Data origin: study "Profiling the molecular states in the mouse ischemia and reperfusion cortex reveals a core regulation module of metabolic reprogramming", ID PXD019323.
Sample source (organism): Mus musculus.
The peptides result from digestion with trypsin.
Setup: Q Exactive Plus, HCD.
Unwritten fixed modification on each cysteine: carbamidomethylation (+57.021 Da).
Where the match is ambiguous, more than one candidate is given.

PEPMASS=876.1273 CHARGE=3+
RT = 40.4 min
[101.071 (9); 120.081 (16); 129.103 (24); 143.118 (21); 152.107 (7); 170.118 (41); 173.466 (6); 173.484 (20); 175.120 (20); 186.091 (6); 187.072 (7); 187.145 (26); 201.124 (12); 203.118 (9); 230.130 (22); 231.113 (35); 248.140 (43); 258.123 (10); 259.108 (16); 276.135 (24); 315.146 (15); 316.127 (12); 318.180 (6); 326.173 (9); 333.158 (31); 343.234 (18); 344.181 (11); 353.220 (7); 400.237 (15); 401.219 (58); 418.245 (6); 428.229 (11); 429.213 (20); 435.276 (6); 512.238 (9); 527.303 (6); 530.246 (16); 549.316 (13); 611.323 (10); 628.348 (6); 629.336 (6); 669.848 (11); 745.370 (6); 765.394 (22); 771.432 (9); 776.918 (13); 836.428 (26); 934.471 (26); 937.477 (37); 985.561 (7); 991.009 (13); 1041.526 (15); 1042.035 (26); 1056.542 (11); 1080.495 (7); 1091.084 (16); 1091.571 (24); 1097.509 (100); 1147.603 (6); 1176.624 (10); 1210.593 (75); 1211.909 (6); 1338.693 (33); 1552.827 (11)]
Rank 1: QFGIVTIGEEK[+86.0368]KICTASENFLR
Reliability: 90%
Theoretical neutral mass: 2625.3472 Da
Precursor error: +4.9 ppm
Intensity explained: 68%
Bonds covered: 16 of 21
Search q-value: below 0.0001
Protein match: Neuronal membrane glycoprotein M6-a (Gpm6a, P35802)
Location: 179-200
Precursor neutral mass: 2625.360 Da
Order not fixed by the main ion series: Q1-F2, G8-E10, S17-E18, F20-L21
What each peak is:
[101.071 (9) a1+; 120.081 (16) imm. F; 129.103 (24) unassigned; 143.118 (21) unassigned; 152.107 (7) unassigned; 170.118 (41) unassigned; 173.466 (6) unassigned; 173.484 (20) unassigned; 175.120 (20) y1+; 186.091 (6) unassigned; 187.072 (7) internal GE; 187.145 (26) unassigned; 201.124 (12) internal VT; 203.118 (9) unassigned; 230.130 (22) unassigned; 231.113 (35) unassigned; 248.140 (43) a2+; 258.123 (10) b2-H2O+; 259.108 (16) b2-NH3+; 276.135 (24) b2+; 315.146 (15) b3-H2O+; 316.127 (12) b3-NH3+; 318.180 (6) internal FGI; 326.173 (9) internal EK[+86.0368]-H2O; 333.158 (31) b3+; 343.234 (18) internal K[+86.0368]K; 344.181 (11) internal EK[+86.0368]; 353.220 (7) unassigned; 400.237 (15) unassigned; 401.219 (58) unassigned; 418.245 (6) y3-NH3+; 428.229 (11) b4-H2O+; 429.213 (20) b4-NH3+; 435.276 (6) y3+; 512.238 (9) unassigned; 527.303 (6) b5-H2O+; 530.246 (16) internal GEEK[+86.0368]; 549.316 (13) y4+; 611.323 (10) unassigned; 628.348 (6) b6-H2O+; 629.336 (6) b6-NH3+; 669.848 (11) y11++; 745.370 (6) unassigned; 765.394 (22) y6+; 771.432 (9) unassigned; 776.918 (13) y12++; 836.428 (26) y7+; 934.471 (26) y15++; 937.477 (37) y8+; 985.561 (7) unassigned; 991.009 (13) y16++; 1041.526 (15) y17++; 1042.035 (26) y17++ isotope; 1056.542 (11) b10-H2O+; 1080.495 (7) y9-NH3+; 1091.084 (16) y18++; 1091.571 (24) unassigned; 1097.509 (100) y9+; 1147.603 (6) y19++; 1176.624 (10) unassigned; 1210.593 (75) y10+; 1211.909 (6) unassigned; 1338.693 (33) y11+; 1552.827 (11) y12+]